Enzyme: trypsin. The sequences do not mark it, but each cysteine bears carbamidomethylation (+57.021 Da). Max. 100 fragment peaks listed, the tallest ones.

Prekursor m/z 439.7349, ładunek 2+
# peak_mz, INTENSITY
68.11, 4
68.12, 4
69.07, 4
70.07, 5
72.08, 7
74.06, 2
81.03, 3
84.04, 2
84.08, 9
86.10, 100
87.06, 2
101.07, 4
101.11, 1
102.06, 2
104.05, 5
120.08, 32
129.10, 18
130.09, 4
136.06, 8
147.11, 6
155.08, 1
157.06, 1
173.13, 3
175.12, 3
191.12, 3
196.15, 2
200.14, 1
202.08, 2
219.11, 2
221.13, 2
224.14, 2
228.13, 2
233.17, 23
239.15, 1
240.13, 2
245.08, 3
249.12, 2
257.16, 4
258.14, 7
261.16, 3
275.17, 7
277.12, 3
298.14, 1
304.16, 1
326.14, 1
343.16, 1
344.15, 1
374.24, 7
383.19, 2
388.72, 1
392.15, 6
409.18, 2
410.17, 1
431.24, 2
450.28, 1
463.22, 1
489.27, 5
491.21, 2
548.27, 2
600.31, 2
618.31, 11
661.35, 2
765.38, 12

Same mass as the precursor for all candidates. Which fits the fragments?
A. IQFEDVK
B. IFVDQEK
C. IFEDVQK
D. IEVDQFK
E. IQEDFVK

Final answer: C, IFEDVQK.

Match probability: 99%
Ions assigned: Imm-V = 72.08; Imm-E-H2O = 84.04; Imm-K-NH3 = 84.08; Imm-L/I = 86.10; Imm-Q = 101.07; Imm-K = 101.11; Imm-E = 102.06; Imm-F = 120.08; y1-H2O+ = 129.10; y1-NH3+ = 130.09; y1+ = 147.11; int. VQ-CO = 200.14; int. VQ = 228.13; a2+ = 233.17; int. ED = 245.08; int. FE-CO = 249.12; y2-H2O+ = 257.16; y2-NH3+ = 258.14; b2+ = 261.16; y2+ = 275.17; int. FE = 277.12; int. EDV-H2O = 326.14; int. DVQ = 343.16; int. EDV = 344.15; y3+ = 374.24; y6++ = 383.19; int. FED = 392.15; y4+ = 489.27; int. FEDV = 491.21; y5-H2O+ = 600.31; y5+ = 618.31; y6+ = 765.38